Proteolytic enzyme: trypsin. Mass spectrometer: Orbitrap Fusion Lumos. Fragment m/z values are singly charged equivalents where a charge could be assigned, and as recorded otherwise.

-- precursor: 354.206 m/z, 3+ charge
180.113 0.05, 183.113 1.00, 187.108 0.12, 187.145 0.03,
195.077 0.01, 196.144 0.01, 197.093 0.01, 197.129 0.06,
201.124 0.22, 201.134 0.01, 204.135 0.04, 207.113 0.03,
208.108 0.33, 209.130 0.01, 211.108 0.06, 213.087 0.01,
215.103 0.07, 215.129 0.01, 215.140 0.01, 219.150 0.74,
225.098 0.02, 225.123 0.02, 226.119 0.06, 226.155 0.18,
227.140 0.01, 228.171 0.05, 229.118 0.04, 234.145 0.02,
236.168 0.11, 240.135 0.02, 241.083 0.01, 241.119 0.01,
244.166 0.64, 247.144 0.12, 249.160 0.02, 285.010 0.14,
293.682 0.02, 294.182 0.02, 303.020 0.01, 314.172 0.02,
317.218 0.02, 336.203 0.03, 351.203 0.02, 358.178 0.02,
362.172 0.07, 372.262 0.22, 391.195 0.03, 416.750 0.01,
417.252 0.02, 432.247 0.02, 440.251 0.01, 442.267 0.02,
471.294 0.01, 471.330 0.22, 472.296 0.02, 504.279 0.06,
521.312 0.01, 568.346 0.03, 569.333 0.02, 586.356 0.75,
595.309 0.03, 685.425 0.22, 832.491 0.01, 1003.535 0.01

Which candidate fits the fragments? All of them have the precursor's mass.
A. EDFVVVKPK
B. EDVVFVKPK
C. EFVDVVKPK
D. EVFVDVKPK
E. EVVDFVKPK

Choose D, EVFVDVKPK.

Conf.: 99%
Assigned peaks: 187.108 -> int. VD-CO, 201.124 -> a2, 211.108 -> b2-H2O, 215.103 -> int. VD, 219.150 -> int. VF-CO, 226.155 -> y2-H2O, 227.140 -> y2-NH3, 228.171 -> int. VK, 229.118 -> b2, 236.168 -> y4²⁺, 244.166 -> y2, 247.144 -> int. VF, 293.682 -> y5²⁺, 314.172 -> int. VDV, 358.178 -> b3-H2O, 362.172 -> int. FVD, 372.262 -> y3, 416.750 -> y7²⁺, 440.251 -> int. DVKP, 442.267 -> int. VDVK, 471.330 -> y4, 568.346 -> y5-H2O, 569.333 -> y5-NH3, 586.356 -> y5, 685.425 -> y6, 832.491 -> y7